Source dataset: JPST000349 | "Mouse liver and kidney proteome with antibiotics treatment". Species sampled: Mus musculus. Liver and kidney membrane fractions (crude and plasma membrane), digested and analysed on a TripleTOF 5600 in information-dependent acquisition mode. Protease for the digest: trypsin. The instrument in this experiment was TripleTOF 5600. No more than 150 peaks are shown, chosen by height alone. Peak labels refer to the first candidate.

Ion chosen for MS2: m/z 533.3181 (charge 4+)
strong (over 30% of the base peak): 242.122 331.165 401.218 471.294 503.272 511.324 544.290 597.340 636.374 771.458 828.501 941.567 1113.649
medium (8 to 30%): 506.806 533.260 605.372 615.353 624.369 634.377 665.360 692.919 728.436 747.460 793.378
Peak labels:
| m/z | ion |
|---|---|
| 471.294 | y8²⁺ |
| 506.806 | y9²⁺ |
| 615.353 | b6-H2O |
| 636.374 | y12²⁺ |
| 692.919 | y13²⁺ |
| 728.436 | b7-H2O |
| 771.458 | y6 |
| 941.567 | y8 |
| 1113.649 | y10 |
Possible peptides:
1. LFGLTTILSATALGFLAHKR - 90%
PTMs: none | Theoretical neutral mass: 2129.2361 Da | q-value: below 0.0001 | Source protein: Amine oxidase [flavin-containing] B (Maob, Q8BW75) | Residues: 495-514 | Protein's organism: Mus musculus | Neutral mass: 2129.243 Da | Residues whose order the peaks leave open: L1-I7, S9-A10, L13-G14, F15-R20